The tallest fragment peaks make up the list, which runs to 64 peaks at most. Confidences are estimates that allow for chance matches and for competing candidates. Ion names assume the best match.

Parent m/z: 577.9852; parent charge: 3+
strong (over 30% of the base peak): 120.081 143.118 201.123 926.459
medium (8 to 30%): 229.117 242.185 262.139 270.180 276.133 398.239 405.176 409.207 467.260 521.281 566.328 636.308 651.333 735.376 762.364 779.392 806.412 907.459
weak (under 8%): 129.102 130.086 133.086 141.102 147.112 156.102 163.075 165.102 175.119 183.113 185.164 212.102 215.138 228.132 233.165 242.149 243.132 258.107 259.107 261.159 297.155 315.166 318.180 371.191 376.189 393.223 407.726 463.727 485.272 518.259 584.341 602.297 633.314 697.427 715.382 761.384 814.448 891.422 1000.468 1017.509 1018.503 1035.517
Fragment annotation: 175.119: y1+ +R | 393.223: y3+ +FA | 521.281: y4+ +Q | 636.308: y5+ +D | 735.376: y6+ +V | 806.412: y7+ +A | 907.459: y8+ +T | 1035.517: y9+ +Q | 518.259: y9++ | 270.180: b2+ +(cam)-IV | 398.239: b3+ +Q | 485.272: b4+ +S | 584.341: b5+ +V | 697.427: b6+ +I | 1017.509: y9-H2O+ | 467.260: b4-H2O+ | 566.328: b5-H2O+ | 143.118: a1+ | 242.185: a2+ | 228.132: int. VQ | 242.149: int. IQ | 276.133: int. QF | 297.155: int. VQS-H2O | 315.166: int. VQS | 120.081: immonium F
Sequence: (cam)-IVQSVIQTAVDQFAR
Estimated confidence: more likely than not

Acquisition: Experimental condition: material: lung. Enzyme used for proteolysis: trypsin. Frag. method: HCD.